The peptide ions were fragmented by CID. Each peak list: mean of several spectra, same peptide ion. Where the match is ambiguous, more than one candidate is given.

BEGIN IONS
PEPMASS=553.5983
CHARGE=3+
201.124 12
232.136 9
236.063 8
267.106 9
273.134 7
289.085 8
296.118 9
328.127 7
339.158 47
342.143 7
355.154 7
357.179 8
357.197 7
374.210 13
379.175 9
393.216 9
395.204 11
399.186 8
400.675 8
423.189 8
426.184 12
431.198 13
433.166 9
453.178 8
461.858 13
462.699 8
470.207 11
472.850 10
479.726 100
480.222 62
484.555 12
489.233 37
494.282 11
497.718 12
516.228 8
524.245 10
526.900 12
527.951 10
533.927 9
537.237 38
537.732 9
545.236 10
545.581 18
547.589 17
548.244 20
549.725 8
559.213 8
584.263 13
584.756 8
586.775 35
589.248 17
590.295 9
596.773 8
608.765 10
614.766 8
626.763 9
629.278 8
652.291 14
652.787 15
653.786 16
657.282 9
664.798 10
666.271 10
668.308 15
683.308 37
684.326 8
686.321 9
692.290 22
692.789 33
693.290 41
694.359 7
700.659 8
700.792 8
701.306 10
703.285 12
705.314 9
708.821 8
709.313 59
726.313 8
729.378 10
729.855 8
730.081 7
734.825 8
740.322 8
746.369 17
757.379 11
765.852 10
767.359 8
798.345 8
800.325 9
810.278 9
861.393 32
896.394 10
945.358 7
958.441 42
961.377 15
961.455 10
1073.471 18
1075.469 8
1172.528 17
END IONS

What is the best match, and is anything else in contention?
QLNMVDPDEKDAAGR
Posterior probability: 99%

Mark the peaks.
y2 = 232.136 | b3-17 = 339.158 | y4-17 = 357.179 | y4 = 374.210 | y8^2 = 431.198 | b4-17 = 470.207 | y9^2 = 479.726 | y9^2 13C = 480.222 | y5 = 489.233 | y10^2 = 537.237 | y10^2 13C = 537.732 | precursor-18^3 = 547.589 | y11^2 = 586.775 | y12^2 = 652.291 | y12^2 13C = 652.787 | b6-18 = 683.308 | y13-17^2 = 700.792 | b6 = 701.306 | b13-18^2 = 705.314 | y13^2 = 709.313 | y7 = 746.369 | y14^2 = 765.852 | y8 = 861.393 | y9 = 958.441 | y10 = 1073.471 | y11 = 1172.528

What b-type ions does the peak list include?
b6.

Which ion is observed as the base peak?
Identity of m/z 479.726: y9^2 - the last 9 residues (PDEKDAAGR), charge 2+.